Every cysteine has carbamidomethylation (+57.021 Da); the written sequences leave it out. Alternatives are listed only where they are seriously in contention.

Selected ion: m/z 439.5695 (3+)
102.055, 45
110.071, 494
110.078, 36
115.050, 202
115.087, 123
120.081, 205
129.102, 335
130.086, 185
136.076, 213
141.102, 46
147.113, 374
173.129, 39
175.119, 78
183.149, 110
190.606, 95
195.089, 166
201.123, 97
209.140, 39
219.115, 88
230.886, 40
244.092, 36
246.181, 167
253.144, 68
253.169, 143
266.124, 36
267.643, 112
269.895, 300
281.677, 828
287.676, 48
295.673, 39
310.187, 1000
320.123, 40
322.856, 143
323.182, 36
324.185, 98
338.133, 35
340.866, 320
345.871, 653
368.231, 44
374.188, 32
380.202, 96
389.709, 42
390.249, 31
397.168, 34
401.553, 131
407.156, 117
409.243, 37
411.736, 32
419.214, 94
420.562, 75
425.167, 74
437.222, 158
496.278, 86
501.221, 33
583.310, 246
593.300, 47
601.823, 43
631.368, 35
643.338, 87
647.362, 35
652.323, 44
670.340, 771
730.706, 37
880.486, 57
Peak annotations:
- 147.113: y1 +K
- 246.181: y2 +V
- 409.243: y3 +Y
- 496.278: y4 +S
- 583.310: y5 +S
- 670.340: y6 +S
- 880.486: y8 +PI
- 195.089: b2 +HG
- 437.222: b3 +K(+114.04)
- 219.115: b3²⁺
- 267.643: b4²⁺ +P
- 647.362: b5 +I
- 324.185: b5²⁺
- 129.102: y1-H2O
- 130.086: y1-NH3
- 652.323: y6-H2O
- 419.214: b3-H2O
- 320.123: internal SSY-H2O
- 338.133: internal SSY
- 425.167: internal SSSY
- 110.071: immonium H
- 136.076: immonium Y
Best match: HGK(+114.04)PISSSYVK
Posterior probability: 99%
Modified residues: a diglycine remnant of ubiquitin on K3
Calculated monoisotopic mass: 1315.6884 Da
Share of listed intensity explained: 41%
Backbone bonds with an ion: 9 of 10
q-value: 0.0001
Protein: ATP-dependent 6-phosphofructokinase, liver type (Pfkl, P12382)
Protein positions: 270-280
Protein's organism: Mus musculus
Observed mass: 1315.687 Da
Order not fixed by the main ion series: H1-G2

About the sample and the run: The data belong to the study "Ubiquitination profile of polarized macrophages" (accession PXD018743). The analysed material came from Mus musculus. Experimental condition: material: macrophages; treatment: lipopolysaccharide; extract: K-ε-GG ubiquitin remnant peptide enrichment. Proteolysis: trypsin. Spectra were recorded on Q Exactive using HCD fragmentation.